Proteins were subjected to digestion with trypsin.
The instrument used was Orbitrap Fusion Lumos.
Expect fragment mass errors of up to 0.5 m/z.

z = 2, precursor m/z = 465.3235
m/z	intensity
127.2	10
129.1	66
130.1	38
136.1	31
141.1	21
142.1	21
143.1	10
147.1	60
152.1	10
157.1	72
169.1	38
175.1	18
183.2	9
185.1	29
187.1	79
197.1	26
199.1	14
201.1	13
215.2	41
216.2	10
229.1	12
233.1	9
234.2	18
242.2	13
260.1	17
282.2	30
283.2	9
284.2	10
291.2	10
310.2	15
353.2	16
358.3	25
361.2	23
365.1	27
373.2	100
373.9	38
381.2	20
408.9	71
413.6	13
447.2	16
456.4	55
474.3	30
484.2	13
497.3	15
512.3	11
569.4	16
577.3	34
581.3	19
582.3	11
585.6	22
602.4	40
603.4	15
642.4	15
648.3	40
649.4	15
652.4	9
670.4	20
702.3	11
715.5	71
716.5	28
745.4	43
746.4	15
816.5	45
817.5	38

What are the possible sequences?
#1 TLLKTIIK, 0.95

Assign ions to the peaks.
y1-H2O (129.1); y1 (147.1); a2 (187.1); b2-H2O (197.1); b2 (215.2); y2-H2O (242.2); y2 (260.1); b3-H2O (310.2); y6^2+ (358.3); y3 (373.2); y4 (474.3); y5 (602.4); y5 13C (603.4); b6-H2O (652.4); b6 (670.4); y6 (715.5); y6 13C (716.5)

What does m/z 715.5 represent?
That peak, m/z 715.5, is y6: the last 6 residues (LKTIIK), charge 1+.

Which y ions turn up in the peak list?
y1, y2, y3, y4, y5 and y6.

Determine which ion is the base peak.
For m/z 373.2, the assignment is y3: the last 3 residues (IIK), charge 1+.